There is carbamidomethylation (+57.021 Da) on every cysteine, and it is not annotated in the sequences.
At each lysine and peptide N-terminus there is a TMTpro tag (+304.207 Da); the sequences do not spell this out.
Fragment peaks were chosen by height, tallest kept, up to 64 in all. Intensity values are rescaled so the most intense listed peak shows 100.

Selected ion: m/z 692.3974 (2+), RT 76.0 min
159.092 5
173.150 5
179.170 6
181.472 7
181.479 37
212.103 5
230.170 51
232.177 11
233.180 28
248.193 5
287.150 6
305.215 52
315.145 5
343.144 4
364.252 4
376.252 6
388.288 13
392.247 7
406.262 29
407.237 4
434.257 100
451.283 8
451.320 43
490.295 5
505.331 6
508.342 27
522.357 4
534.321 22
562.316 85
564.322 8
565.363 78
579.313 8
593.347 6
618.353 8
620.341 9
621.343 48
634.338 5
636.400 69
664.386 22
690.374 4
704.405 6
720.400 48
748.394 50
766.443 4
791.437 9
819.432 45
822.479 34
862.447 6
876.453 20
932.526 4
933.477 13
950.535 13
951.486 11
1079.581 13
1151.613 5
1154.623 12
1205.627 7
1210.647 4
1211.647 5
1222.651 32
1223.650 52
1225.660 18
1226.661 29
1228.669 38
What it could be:
1) EQWAGGK (0.99)
Modified residues: only the fixed ones
Calculated mass: 1382.7803 Da
Mass error: -0.1 ppm
Order taken from the database: none
Matched peaks:
434.257  b(1)
562.316  b(2)
565.363  y(3)
636.400  y(4)
305.215  whole tag
748.394  b(3)
720.400  a(3)
819.432  b(4)
451.320  y(1)
822.479  y(5)
406.262  a(1)
508.342  y(2)
534.321  a(2)
876.453  b(5)
950.535  y(6)
933.477  b(6)
791.437  a(4)
287.150  internal QW-CO
159.092  W immonium
315.145  internal QW

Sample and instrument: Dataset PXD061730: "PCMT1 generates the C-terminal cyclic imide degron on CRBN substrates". Species listed for the study: Homo sapiens and Mus musculus. The sample: run type: fraction series; material: hippocampus; tmt channels: wild type and Crbn knockout mice (4 each); fraction: 7. Enzymatic digestion was performed using trypsin. Recorded with HCD fragmentation (instrument: Orbitrap Eclipse).